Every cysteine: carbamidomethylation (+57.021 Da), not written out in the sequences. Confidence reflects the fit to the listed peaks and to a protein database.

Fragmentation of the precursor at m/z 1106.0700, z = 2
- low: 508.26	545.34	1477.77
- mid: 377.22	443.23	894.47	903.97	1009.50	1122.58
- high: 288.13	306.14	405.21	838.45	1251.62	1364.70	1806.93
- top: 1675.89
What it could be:
1. GTFVMPTLIELDSFDELKR | 99%
Modified residues: none
Formula: C100H159N23O31S
Calculated monoisotopic mass: 2210.1293 Da
Precursor mass error: -1.7 ppm
Share of listed intensity explained: 99%
Bonds covered: 10 of 18
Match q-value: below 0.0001
Taxon: Pseudomonas putida
Order not shown by the fragments: G1-F3, P6-T7, S13-D15, E16-R19
Ions assigned:
288.13	b3-H2O+
306.14	b3+
377.22	a4+
405.21	b4+
443.23	internal MPTL
545.34	y4+
838.45	y14++
894.47	y7+
903.97	y15++
1009.50	y8+
1122.58	y9+
1251.62	y10+
1364.70	y11+
1477.77	y12+
1675.89	y14+
1806.93	y15+

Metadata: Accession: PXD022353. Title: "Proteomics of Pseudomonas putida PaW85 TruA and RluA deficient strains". The biological source of the sample is Pseudomonas putida KT2440. Sample details: strain: PaW85 (KT2440 isogenic); material: whole cells; genotype: truA deletion; medium: M9 glucose + casamino acids; time: mid-log phase. Proteins were digested with trypsin. The experiment used LTQ Orbitrap XL as its mass spectrometer.